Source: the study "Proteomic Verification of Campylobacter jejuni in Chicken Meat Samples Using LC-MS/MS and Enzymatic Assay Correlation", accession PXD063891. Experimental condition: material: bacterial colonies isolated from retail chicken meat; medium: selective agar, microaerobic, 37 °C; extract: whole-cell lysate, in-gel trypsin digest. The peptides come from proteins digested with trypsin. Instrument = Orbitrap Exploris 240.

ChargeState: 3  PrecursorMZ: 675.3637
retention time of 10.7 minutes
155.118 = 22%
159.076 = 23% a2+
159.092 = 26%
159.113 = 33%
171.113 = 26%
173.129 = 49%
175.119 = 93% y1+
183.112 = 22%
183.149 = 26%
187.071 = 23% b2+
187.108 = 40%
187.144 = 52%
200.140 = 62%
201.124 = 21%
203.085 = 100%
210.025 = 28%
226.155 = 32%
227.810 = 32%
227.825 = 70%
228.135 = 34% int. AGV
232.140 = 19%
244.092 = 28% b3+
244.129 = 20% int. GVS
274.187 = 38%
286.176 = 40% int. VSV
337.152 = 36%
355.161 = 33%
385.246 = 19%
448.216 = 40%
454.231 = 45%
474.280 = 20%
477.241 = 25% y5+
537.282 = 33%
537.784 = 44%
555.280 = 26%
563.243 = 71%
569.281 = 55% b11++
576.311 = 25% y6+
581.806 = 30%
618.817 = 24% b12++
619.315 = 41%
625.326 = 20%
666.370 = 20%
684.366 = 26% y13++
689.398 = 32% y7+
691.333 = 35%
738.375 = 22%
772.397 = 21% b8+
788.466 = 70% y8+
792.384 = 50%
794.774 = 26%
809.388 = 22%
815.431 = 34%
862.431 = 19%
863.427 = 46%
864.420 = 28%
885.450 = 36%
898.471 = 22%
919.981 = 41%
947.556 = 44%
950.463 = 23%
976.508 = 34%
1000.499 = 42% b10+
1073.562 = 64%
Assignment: DAGVSVKDIDHVVLVGGSTR 0.99
Molecular formula: C86H146N26O30
Intensity explained: 25%
Bonds covered: 11 of 19
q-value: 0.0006
Precursor neutral mass: 2023.069 Da
Order not shown by the fragments: D1-A2, V4-K7, I9-D10, G16-T19